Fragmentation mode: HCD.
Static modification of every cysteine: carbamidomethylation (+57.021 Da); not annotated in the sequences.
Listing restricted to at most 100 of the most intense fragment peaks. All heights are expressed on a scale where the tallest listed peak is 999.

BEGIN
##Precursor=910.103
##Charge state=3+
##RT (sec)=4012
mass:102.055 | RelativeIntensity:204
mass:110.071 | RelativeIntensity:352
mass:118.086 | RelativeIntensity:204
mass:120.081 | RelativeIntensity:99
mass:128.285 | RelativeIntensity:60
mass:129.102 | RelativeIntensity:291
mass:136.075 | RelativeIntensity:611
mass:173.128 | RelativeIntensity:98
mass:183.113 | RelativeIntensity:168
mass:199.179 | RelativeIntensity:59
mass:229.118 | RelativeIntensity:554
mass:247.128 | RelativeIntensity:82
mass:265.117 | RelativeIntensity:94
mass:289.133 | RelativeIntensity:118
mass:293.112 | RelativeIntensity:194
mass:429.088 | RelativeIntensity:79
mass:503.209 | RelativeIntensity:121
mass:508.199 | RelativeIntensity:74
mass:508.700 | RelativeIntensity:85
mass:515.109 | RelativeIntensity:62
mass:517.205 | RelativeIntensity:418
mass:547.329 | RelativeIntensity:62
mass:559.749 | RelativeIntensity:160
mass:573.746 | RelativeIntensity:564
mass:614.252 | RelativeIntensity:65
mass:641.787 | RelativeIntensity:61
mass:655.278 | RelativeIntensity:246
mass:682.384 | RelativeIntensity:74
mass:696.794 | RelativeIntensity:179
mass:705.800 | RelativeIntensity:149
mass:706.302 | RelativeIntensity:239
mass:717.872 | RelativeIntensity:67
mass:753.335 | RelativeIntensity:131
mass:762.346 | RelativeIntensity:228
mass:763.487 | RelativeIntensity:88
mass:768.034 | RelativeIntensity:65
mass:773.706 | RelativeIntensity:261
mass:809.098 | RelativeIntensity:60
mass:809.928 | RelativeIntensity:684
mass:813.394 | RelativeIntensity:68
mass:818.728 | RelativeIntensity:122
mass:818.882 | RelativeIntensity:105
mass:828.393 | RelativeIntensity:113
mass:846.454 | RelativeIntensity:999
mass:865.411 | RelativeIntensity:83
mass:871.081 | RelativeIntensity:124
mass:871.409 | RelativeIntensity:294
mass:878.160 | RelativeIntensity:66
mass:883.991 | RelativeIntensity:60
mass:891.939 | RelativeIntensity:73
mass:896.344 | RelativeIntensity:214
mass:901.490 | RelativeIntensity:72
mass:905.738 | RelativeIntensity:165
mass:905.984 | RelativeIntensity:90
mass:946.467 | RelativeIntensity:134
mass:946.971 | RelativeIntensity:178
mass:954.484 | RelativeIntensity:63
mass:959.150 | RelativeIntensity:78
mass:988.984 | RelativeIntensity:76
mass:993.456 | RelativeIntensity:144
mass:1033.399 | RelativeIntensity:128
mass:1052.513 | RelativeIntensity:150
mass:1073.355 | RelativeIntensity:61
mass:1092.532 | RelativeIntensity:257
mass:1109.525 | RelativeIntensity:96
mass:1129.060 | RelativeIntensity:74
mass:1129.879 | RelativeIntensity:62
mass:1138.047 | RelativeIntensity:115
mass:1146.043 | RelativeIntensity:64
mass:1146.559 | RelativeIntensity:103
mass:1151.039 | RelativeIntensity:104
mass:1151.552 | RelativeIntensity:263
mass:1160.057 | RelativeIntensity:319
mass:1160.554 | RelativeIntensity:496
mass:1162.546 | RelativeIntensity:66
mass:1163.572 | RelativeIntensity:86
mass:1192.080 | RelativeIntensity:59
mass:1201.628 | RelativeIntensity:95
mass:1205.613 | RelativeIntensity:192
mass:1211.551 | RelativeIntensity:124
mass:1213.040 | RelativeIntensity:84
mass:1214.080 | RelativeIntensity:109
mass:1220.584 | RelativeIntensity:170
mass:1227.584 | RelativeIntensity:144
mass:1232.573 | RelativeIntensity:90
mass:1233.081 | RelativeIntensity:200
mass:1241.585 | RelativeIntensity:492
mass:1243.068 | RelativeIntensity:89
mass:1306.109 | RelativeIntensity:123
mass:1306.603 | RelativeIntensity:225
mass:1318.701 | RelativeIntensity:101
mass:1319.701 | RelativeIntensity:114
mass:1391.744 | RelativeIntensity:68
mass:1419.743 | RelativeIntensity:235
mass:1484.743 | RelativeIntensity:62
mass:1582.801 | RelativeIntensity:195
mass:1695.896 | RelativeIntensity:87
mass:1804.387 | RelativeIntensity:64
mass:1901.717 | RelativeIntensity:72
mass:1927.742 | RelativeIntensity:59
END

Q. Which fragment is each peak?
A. 118.09 (y1 +V); 247.13 (y2 +E); 993.46 (y8); 1092.53 (y9 +V); 1205.61 (y10 +I); 1318.70 (y11 +L); 1419.74 (y12 +T); 1582.80 (y13 +Y); 1695.90 (y14 +L); 1220.58 (y20^2); 289.13 (b2 +CK); 896.34 (b7); 1033.40 (b8 +H); 517.21 (b8^2); 573.75 (b9^2 +L); 655.28 (b10^2 +Y); 705.80 (b11^2 +T); 762.35 (b12^2 +L); 818.88 (b13^2 +I); 946.47 (b15^2 +VR); 1052.51 (b17^2 +PD); 1109.53 (b18^2 +N); 1160.06 (b19^2 +T); 1241.59 (b20^2 +Y); 1306.11 (b21^2 +E); 229.12 (y2-H2O); 508.20 (b8-H2O^2); 696.79 (b11-H2O^2); 753.34 (b12-H2O^2); 1151.04 (b19-H2O^2); 1151.55 (b19-NH3^2); 1232.57 (b20-H2O^2); 1233.08 (b20-NH3^2); 265.12 (int. YT); 293.11 (int. YE); 102.06 (immonium E); 110.07 (immonium H); 120.08 (immonium F); 136.08 (immonium Y); 508.70 (b8-H2O^2 isotope); 706.30 (b11^2 isotope); 946.97 (b15^2 isotope); 1160.55 (b19^2 isotope); 1306.60 (b21^2 isotope); 1319.70 (y11 isotope)

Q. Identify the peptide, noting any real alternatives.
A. CKDDEFTHLYTLIVRPDNTYEV (0.99)

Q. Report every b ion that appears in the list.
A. b2, b7, b8, b9, b10, b11, b12, b13, b15, b17, b18, b19, b20 and b21.